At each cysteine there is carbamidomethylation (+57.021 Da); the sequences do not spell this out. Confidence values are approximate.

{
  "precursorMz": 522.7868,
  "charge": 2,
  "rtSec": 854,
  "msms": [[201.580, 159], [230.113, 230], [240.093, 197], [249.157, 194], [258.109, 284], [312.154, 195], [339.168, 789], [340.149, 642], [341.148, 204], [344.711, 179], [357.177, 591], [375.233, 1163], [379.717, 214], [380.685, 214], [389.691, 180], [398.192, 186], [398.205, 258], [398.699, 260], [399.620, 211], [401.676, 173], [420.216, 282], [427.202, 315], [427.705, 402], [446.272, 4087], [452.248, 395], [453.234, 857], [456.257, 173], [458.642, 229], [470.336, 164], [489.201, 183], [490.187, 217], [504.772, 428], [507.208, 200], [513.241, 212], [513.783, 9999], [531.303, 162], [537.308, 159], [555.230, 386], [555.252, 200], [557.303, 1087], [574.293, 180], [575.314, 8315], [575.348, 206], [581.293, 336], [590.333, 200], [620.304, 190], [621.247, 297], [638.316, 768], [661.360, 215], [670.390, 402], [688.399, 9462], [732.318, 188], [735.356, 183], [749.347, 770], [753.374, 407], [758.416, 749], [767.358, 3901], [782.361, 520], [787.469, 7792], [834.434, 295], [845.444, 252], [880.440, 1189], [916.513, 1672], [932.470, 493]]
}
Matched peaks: 375.233 y3+ +TVR | 446.272 y4+ +A | 575.314 y5+ +E | 688.399 y6+ +L | 787.469 y7+ +V | 916.513 y8+ +E | 258.109 b2+ +QE | 357.177 b3+ +V | 557.303 y5-H2O+ | 670.390 y6-H2O+ | 339.168 b3-H2O+ | 340.149 b3-NH3+ | 452.248 b4-H2O+ | 453.234 b4-NH3+ | 581.293 b5-H2O+ | 753.374 b7-H2O+ | 230.113 a2+ | 513.783 precursor-H2O++
Suggested sequence: QEVLEATVR
Est. probability: 99%
Alternative assignments: -
PTMs: none; Chemical formula: C44H77N13O16; Theoretical neutral mass: 1043.5611 Da; Matched intensity: 74%; Species: Pichia kluyveri; Order taken from the database: T7-R9

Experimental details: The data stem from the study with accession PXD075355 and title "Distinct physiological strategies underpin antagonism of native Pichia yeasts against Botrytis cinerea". Species listed for the study: Pichia kudriavzevii and Pichia kluyveri. Recorded for this sample: material: cells from culture; treatment: mono-culture. For digestion, trypsin was used. MS/MS acquired on timsTOF Pro.